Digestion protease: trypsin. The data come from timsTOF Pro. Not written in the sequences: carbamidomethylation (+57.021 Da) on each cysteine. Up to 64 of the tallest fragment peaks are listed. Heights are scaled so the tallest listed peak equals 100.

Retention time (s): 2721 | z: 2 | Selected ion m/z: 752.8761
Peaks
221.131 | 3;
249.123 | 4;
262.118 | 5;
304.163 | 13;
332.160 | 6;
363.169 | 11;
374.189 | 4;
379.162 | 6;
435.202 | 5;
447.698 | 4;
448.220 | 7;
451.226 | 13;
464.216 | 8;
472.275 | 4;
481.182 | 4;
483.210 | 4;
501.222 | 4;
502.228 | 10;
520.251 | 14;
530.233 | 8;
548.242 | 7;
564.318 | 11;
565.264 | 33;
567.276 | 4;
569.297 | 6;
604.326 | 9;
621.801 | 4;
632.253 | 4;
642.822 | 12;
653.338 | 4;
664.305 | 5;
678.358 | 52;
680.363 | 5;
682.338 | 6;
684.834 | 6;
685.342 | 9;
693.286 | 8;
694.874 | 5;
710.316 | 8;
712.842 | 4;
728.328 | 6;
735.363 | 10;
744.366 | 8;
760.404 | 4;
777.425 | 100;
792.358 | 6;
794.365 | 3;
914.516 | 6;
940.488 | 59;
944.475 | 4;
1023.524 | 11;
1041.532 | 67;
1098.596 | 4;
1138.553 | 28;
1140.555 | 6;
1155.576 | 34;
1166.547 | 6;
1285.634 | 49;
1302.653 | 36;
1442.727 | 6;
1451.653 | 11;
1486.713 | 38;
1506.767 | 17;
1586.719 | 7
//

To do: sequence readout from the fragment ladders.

The precursor ion at m/z 752.8761 carries charge 2+, so its neutral mass is 1503.738 Da.

With water plus a proton (19.018) as the starting point, the y ladder from the C-terminus reads:
y2 304.163: +285.145 = tentatively E + R, or V + W, order unknown
y3 451.226: +147.063 = F
y4 564.318: +113.092 = L/I
y5 678.358: +114.040 = N
y6 777.425: +99.067 = V
y7 940.488: +163.063 = Y
y8 1041.532: +101.044 = T
y9 1155.576: +114.044 = N
y10 1302.653: +147.077 = F
Intact peptide (MH+) less the final y ion: 202.09 = tentatively A + M, or T + T, order unknown

b series (read from the N-terminus; start 1.007, a proton):
b ion 464.216: +463.209 = a gap that this step does not resolve
b ion 565.264: +101.048 = T
b ion 728.328: +163.064 = Y

These steps get as far as [202.09 Da]FNTYVNLF[285.145 Da], leaving the gaps open. L is written for L/I.

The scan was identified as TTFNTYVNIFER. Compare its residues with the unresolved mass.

202.09 = TT (calculated 202.095)
285.145 = ER (calculated 285.144)
The whole peptide comes to 1503.736 Da, against 1503.738 measured.

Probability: 99%
Labelled peaks:
777.43	y6
1041.53	y8
940.49	y7
678.36	y5
1285.63	y10-NH3
1302.65	y10
1155.58	y9
565.26	b5
1138.55	y9-NH3
451.23	y3
304.16	y2
642.82	y10-H2O 2+
363.17	internal TFN
564.32	y4
1023.52	y8-H2O
710.32	b6-H2O
744.37	precursor-NH3 2+
464.22	b4
548.24	b5-NH3
569.30	y9-H2O 2+
728.33	b6
379.16	internal NTY
332.16	b3-H2O
262.12	internal FN
760.40	y6-NH3
249.12	internal TF
221.13	internal TF-CO